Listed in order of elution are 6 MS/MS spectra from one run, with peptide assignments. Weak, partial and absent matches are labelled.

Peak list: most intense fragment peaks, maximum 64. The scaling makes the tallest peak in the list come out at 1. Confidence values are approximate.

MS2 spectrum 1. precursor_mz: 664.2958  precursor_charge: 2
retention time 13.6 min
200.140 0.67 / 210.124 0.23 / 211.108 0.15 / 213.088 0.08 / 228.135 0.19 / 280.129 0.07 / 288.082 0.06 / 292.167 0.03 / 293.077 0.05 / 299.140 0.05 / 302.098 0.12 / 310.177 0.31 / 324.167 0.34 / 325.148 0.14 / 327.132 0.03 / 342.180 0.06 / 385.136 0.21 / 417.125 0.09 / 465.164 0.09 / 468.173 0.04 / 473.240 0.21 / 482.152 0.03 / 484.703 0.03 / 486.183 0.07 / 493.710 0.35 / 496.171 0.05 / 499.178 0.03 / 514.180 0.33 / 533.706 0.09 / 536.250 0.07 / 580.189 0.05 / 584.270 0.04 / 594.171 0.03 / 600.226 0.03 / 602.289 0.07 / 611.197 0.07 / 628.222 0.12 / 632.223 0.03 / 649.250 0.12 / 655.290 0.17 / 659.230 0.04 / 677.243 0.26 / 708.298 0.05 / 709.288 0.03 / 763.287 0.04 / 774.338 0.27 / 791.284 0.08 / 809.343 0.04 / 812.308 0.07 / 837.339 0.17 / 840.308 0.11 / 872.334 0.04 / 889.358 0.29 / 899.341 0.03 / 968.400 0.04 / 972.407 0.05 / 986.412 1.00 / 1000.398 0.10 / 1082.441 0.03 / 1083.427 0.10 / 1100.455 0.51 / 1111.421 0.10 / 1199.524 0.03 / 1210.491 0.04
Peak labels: a2 = 200.140; b2-H2O = 210.124; b2-NH3 = 211.108; internal PD = 213.088; b2 = 228.135; internal DD[Carbamidomethyl] = 288.082; y2-H2O = 292.167; internal YY-CO = 299.140; internal D[Carbamidomethyl]E = 302.098; y2 = 310.177; b3-H2O = 324.167; b3-NH3 = 325.148; internal YY = 327.132; b3 = 342.180; internal PDD[Carbamidomethyl] = 385.136; internal DD[Carbamidomethyl]E = 417.125; internal D[Carbamidomethyl]EY = 465.164; y3 = 473.240; y7-H2O++ = 484.703; y7++ = 493.710; internal NPDD[Carbamidomethyl] = 499.178; internal PDD[Carbamidomethyl]E = 514.180; b5-H2O = 536.250; internal DD[Carbamidomethyl]EY = 580.189; y4-H2O = 584.270; y4 = 602.289; internal D[Carbamidomethyl]EYY = 628.222; precursor-H2O++ = 655.290; internal PDD[Carbamidomethyl]EY = 677.243; b6-H2O = 708.298; y5 = 774.338; b7-H2O = 837.339; internal PDD[Carbamidomethyl]EYY = 840.308; y6-NH3 = 872.334; y6 = 889.358; y7-H2O = 968.400; y7 = 986.412; b8-H2O = 1000.398; y8-H2O = 1082.441; y8-NH3 = 1083.427; y8 = 1100.455; y9 = 1199.524
Peptide call: QVNPDD[Carbamidomethyl]EYYK - 75%

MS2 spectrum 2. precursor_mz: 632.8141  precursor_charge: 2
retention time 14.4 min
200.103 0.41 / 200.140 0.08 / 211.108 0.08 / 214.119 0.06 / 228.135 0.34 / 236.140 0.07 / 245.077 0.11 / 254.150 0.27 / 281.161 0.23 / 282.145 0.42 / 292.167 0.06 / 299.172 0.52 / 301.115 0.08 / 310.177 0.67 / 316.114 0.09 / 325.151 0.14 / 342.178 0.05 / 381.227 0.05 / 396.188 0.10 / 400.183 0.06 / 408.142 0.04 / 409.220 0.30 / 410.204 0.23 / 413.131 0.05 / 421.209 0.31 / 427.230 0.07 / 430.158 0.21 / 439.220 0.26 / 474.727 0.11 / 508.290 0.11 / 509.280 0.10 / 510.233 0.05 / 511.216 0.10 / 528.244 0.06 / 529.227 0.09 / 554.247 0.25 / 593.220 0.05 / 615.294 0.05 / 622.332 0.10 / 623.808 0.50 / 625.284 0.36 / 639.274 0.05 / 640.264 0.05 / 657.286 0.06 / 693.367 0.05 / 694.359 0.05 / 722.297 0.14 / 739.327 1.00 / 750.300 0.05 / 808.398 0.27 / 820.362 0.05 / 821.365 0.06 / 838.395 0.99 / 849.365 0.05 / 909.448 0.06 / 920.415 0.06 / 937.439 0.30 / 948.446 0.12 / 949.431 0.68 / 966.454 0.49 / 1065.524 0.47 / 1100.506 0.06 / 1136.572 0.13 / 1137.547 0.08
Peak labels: b2 = 200.103; internal VQ-CO = 200.140; internal VN = 214.119; internal VQ = 228.135; internal N[Deamidated]E = 245.077; b3-H2O = 281.161; b3-NH3 = 282.145; y2-H2O = 292.167; b3 = 299.172; internal NAN[Deamidated] = 301.115; y2 = 310.177; internal AN[Deamidated]E = 316.114; internal QVN = 342.178; internal VNAN[Deamidated] = 400.183; internal N[Deamidated]EY = 408.142; b4-H2O = 409.220; b4-NH3 = 410.204; y3-H2O = 421.209; b4 = 427.230; internal NAN[Deamidated]E = 430.158; y3 = 439.220; y8-H2O++ = 474.727; b5-H2O = 508.290; y4 = 554.247; b6-H2O = 622.332; precursor-H2O++ = 623.808; y5 = 625.284; b7-H2O = 693.367; b7-NH3 = 694.359; y6-NH3 = 722.297; y6 = 739.327; b8-H2O = 808.398; y7-NH3 = 821.365; y7 = 838.395; b9-H2O = 937.439; y8-H2O = 948.446; y8-NH3 = 949.431; y8 = 966.454; y9 = 1065.524; b10-H2O = 1100.506
Peptide call: QAVQVNAN[Deamidated]EYK - 99%
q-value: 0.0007

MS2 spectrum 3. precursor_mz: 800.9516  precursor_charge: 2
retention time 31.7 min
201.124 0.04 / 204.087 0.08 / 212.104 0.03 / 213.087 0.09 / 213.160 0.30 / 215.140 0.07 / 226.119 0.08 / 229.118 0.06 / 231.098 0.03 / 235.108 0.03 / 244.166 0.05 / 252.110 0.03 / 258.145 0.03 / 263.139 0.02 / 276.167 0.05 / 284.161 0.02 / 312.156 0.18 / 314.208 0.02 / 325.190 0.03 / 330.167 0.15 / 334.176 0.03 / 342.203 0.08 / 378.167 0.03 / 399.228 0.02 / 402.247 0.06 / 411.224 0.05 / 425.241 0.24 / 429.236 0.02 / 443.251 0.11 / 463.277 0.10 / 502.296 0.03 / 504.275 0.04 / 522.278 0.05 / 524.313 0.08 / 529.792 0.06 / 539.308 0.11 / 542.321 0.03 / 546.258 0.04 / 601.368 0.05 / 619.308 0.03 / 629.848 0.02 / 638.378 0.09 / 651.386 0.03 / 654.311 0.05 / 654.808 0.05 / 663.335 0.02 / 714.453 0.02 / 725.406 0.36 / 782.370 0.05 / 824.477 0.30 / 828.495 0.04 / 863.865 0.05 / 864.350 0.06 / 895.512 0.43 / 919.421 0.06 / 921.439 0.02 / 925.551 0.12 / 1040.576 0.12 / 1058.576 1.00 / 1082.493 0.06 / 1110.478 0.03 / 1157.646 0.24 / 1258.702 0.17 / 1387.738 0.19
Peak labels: internal TV = 201.124; internal ET-H2O = 213.087; b2 = 213.160; internal VE = 229.118; internal ET = 231.098; internal YA = 235.108; internal HN = 252.110; internal AVS = 258.145; internal VY = 263.139; internal VET-H2O = 312.156; a3 = 314.208; internal VET = 330.167; internal VYA = 334.176; b3 = 342.203; y3 = 402.247; b4-H2O = 425.241; internal VETV = 429.236; b4 = 443.251; y4-NH3 = 522.278; b5-H2O = 524.313; y9++ = 529.792; y4 = 539.308; b5 = 542.321; y11++ = 629.848; y5 = 638.378; y6 = 725.406; y7 = 824.477; y8 = 895.512; y9-H2O = 1040.576; y9 = 1058.576; y10 = 1157.646; y11 = 1258.702; y12 = 1387.738
Peptide call: IVETVYAVSVHNIR isolated at M+1 - 99%
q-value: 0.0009

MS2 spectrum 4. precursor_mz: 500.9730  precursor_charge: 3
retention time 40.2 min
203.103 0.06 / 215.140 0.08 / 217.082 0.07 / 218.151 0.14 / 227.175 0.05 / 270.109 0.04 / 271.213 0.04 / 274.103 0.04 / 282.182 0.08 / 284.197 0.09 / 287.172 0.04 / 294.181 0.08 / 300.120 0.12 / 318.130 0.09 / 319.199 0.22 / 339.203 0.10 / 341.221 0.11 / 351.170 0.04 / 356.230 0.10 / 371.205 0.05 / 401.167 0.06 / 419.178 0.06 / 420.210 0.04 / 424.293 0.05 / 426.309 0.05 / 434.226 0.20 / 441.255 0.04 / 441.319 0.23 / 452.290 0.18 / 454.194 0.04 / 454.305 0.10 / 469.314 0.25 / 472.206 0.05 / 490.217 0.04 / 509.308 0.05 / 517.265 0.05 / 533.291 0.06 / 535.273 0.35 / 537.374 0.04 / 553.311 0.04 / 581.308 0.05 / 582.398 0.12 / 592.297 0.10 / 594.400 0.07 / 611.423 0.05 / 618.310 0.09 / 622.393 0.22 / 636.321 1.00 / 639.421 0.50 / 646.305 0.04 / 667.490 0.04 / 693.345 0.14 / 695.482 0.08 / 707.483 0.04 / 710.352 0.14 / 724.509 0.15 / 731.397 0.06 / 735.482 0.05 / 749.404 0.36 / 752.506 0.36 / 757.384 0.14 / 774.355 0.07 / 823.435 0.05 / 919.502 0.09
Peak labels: internal TT = 203.103; internal IT = 215.140; internal TD = 217.082; y2 = 218.151; internal II = 227.175; a2 = 271.213; b2-NH3 = 282.182; internal IGI = 284.197; internal TTD-H2O = 300.120; internal TTD = 318.130; y3 = 319.199; b3-NH3 = 339.203; internal GIIG = 341.221; b3 = 356.230; internal TTDT = 419.178; b8-H2O++ = 424.293; y4 = 434.226; a4 = 441.319; b4-NH3 = 452.290; b4 = 469.314; y5-H2O = 517.265; y5 = 535.273; b5 = 582.398; a6 = 611.423; y6-H2O = 618.310; b6-NH3 = 622.393; y6 = 636.321; b6 = 639.421; a7 = 724.509; y7-H2O = 731.397; b7-NH3 = 735.482; y7 = 749.404; b7 = 752.506
Peptide call: [Carbamidomethyl]-KIGIIGLITTDTAK - 60%; alternatively K[Carbamidomethyl]IGIIGLITTDTAK - 10%
Localization is not certain.

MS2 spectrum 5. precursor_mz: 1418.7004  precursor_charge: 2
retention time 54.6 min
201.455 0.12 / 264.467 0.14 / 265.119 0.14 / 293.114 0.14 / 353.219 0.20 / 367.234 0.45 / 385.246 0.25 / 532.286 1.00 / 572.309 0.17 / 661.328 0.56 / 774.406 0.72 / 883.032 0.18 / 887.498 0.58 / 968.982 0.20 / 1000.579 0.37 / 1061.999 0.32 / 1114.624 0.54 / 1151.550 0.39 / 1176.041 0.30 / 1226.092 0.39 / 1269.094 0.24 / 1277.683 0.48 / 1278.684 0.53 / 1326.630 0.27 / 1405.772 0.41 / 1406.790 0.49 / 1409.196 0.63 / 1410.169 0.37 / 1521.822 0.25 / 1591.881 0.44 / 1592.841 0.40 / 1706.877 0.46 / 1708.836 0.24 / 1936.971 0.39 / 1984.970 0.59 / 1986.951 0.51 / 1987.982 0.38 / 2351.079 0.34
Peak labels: b4-H2O = 367.234; b4 = 385.246; y5 = 532.286; y6 = 661.328; y7 = 774.406; y8 = 887.498; y9 = 1000.579; y10 = 1114.624; y22++ = 1176.041; y24++ = 1269.094; y11 = 1277.683; y11 isotope = 1278.684; y12 = 1405.772; precursor-NH3++ = 1409.196; y15 = 1706.877; y22 = 2351.079
Peptide call: ALLSVGGDADNDDAN[Deamidated]KYNLLLESAQAR isolated at M+2 - 90%

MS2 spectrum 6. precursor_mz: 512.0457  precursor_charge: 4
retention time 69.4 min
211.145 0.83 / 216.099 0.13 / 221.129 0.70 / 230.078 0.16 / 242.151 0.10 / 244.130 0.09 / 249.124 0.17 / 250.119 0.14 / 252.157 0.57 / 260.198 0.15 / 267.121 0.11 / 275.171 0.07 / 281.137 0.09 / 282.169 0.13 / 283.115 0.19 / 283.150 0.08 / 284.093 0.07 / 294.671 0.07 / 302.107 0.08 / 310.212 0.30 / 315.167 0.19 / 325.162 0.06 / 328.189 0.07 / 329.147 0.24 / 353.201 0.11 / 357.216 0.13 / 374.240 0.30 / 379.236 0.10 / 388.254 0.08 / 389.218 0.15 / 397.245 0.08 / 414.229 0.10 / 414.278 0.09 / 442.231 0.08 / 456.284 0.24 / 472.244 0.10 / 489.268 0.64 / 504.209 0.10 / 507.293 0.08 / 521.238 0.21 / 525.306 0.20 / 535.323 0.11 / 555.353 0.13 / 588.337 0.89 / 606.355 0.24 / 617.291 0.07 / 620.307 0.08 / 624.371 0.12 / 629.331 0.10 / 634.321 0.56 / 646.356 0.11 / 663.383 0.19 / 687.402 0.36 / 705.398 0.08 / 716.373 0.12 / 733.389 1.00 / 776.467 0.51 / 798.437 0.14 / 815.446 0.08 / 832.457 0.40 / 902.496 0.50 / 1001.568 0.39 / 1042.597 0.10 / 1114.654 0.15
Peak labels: internal PL = 211.145; internal SQ = 216.099; internal DN = 230.078; internal KD = 244.130; a2 = 250.119; y2 = 260.198; y5++ = 294.671; internal VPL = 310.212; internal VSQ = 315.167; internal DLV = 328.189; internal VDN = 329.147; y3-NH3 = 357.216; y3 = 374.240; internal PLVS = 397.245; internal QVVD = 442.231; internal KDLV = 456.284; y4-NH3 = 472.244; y4 = 489.268; b4-NH3 = 504.209; precursor-NH3++++ = 507.293; b4 = 521.238; internal PLVSQ = 525.306; y5 = 588.337; y11++ = 606.355; b5-NH3 = 617.291; internal PLVSQV = 624.371; b5 = 634.321; y6 = 687.402; a6 = 705.398; b6 = 733.389; y7-NH3 = 798.437; b7 = 832.457; y8 = 902.496; y9 = 1001.568; b9 = 1042.597; y10 = 1114.654
Peptide call: NYKDLVVPLVSQVVDNLK isolated at M+2 - 99%
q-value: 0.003

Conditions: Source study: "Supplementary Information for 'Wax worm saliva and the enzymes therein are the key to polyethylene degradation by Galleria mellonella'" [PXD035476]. Organism(s): Galleria mellonella. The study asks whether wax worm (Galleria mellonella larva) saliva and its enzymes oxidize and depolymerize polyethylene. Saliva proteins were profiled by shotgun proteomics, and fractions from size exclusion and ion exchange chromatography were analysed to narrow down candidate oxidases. Conditions of this sample: material: saliva; time: larva; medium: beeswax. Proteins were proteolysed with trypsin. Acquisition instrument: Q Exactive HF.